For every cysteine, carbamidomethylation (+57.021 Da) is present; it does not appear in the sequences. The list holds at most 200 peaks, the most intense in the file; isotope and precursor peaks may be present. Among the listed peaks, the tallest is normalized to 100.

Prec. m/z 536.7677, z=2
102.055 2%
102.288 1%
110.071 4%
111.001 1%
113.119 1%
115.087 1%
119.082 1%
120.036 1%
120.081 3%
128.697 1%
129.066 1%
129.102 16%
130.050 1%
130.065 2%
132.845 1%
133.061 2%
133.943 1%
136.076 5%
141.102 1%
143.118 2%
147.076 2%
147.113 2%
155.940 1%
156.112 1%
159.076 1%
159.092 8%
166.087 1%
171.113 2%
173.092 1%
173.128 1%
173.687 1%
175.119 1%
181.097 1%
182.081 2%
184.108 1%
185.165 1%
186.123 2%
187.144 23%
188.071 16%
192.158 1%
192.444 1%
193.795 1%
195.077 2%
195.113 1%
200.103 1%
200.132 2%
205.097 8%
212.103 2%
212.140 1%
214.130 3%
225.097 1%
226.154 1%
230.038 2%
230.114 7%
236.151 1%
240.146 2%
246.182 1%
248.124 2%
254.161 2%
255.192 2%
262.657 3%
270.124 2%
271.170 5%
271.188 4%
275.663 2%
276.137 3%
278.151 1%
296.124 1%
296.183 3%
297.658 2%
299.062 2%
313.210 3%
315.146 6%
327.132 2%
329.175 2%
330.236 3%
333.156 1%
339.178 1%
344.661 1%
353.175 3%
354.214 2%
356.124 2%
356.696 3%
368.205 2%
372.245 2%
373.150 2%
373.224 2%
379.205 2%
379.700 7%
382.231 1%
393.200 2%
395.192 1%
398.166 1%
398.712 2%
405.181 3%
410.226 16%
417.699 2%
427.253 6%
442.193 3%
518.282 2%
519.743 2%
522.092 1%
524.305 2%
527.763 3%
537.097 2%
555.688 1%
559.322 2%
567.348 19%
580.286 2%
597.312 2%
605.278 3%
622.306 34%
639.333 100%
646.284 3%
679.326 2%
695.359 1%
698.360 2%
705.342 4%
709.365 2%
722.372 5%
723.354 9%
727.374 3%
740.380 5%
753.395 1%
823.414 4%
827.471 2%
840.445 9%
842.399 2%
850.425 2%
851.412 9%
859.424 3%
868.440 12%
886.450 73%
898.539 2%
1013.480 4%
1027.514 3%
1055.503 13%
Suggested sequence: RRNPDTQW
P(correct): 99%
Alternative assignments: none
Calculated monoisotopic mass: 1071.5210 Da; Precursor error: -0.1 ppm; Bonds covered: 6 of 7; From protein: Large ribosomal subunit protein eL15 (rpl-15, P91374); Position in protein: 143-150; Neutral mass: 1071.521 Da; Residues the ladder does not order: none
Assigned peaks: 159.09 -> imm. W | 184.11 -> internal-NP-28 | 205.10 -> y(1) | 212.10 -> internal-NP | 230.11 -> internal-TQ | 262.66 -> b(4)^2 | 296.18 -> b(2)-17 | 313.21 -> b(2) | 315.15 -> y(2)-18 | 327.13 -> internal-NPD | 333.16 -> y(2) | 368.21 -> internal-RNP | 410.23 -> b(3)-17 | 427.25 -> b(3) | 442.19 -> internal-PDTQ | 524.31 -> b(4) | 527.76 -> precursor-18^2 | 622.31 -> b(5)-17 | 639.33 -> b(5) | 646.28 -> y(5) | 722.37 -> b(6)-18 | 723.35 -> b(6)-17 | 740.38 -> b(6) | 840.45 -> a(7) | 850.43 -> b(7)-18 | 851.41 -> b(7)-17 | 868.44 -> b(7)

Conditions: The origin of the sample is Caenorhabditis elegans. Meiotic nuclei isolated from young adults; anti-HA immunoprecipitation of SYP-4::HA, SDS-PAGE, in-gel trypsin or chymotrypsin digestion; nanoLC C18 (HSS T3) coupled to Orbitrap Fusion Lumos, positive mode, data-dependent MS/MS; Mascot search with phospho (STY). Sample conditions: strain: syp-4::ha(ie29); gfp::cosa-1(meIs8); genotype: HA-tagged SYP-4, GFP-tagged COSA-1; material: meiotic nuclei from germline; time: young adult (48 hours after L1); medium: peptone-enriched nematode growth medium with E. coli OP50; treatment: bait: anti-HA antibody (SYP-4::HA); extract: anti-HA immunoprecipitation, in-gel digestion. Cleaved with chymotrypsin.